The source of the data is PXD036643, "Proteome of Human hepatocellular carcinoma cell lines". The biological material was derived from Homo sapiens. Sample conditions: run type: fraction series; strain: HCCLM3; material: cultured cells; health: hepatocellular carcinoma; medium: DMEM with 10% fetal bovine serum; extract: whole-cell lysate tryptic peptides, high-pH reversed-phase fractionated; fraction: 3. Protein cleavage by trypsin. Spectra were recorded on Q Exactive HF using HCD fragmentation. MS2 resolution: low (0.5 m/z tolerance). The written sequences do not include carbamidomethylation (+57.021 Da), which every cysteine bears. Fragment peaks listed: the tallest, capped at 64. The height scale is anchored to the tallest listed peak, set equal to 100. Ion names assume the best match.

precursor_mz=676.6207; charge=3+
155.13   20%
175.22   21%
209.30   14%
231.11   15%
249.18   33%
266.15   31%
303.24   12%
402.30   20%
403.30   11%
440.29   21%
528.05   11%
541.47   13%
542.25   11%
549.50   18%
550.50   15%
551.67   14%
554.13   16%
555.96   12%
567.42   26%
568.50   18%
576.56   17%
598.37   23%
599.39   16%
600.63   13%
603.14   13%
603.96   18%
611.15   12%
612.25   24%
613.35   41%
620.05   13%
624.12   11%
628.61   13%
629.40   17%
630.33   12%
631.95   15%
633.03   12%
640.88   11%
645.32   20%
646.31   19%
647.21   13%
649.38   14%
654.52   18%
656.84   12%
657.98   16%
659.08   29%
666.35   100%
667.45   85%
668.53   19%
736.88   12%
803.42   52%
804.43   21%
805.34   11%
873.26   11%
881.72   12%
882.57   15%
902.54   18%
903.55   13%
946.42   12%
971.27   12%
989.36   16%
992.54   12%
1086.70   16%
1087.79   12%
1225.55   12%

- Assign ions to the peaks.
  175.22: y(1) +R
303.24: y(3) +AG
440.29: y(4) +H
666.35: y(6) +PE
803.42: y(7) +H
402.30: y(7) 2+
902.54: y(8) +V
266.15: b(2) +HQ
989.36: b(8)
1225.55: b(10) +HV
613.35: b(10) 2+
649.38: y(6)-NH3
249.18: b(2)-NH3
804.43: y(7) isotope
903.55: y(8) isotope

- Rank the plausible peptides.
  HQCMCGNTHVHPEHAGR (0.99)

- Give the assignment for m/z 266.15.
  Ion: b(2). m/z: 266.15. Corresponds to the first 2 residues (HQ), charge 1+.

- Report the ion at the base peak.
  Ion: y(6). m/z: 666.35. Corresponds to the last 6 residues (PEHAGR), charge 1+.

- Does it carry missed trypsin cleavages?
  No missed sites.

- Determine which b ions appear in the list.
  b2, b8 and b10.